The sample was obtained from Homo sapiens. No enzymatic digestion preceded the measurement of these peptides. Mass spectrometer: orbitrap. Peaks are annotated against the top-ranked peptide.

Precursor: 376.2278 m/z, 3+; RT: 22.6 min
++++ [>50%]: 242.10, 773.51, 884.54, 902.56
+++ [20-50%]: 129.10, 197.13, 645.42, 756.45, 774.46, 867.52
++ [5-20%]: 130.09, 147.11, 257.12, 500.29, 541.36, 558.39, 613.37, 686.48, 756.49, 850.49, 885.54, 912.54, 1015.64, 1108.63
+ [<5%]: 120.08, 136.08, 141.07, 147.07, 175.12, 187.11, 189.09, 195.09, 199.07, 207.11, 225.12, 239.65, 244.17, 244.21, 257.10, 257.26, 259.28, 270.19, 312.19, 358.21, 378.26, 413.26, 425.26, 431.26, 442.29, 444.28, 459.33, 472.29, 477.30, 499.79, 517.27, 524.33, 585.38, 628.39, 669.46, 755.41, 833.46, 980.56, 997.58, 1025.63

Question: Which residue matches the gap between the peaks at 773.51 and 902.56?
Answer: Here the gap is 129.05, a match for glutamate (E) with its residue mass of 129.04.

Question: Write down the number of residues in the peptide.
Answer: A total of 9 residues.

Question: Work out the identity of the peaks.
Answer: 129.10 = y1-H2O | 130.09 = y1-NH3 | 147.11 = y1 | 197.13 = a2 | 207.11 = b2-H2O | 225.12 = b2 | 378.26 = y6-H2O++ | 442.29 = y3-NH3 | 541.36 = y4-NH3 | 558.39 = y4 | 669.46 = y5-NH3 | 686.48 = y5 | 756.49 = y6-NH3 | 773.51 = y6 | 884.54 = y7-H2O | 885.54 = y7-NH3 | 902.56 = y7 | 1015.64 = y8

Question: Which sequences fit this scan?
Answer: [-17.0265]-QLESKVRRK
Conf.: near certain

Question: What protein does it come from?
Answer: N-alpha-acetyltransferase 40 (NAA40, Q86UY6), residues 141 to 149.

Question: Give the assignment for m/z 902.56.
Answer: Peak m/z 902.56 -> y7: the last 7 residues (ESKVRRK), charge 1+.

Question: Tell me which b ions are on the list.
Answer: b2.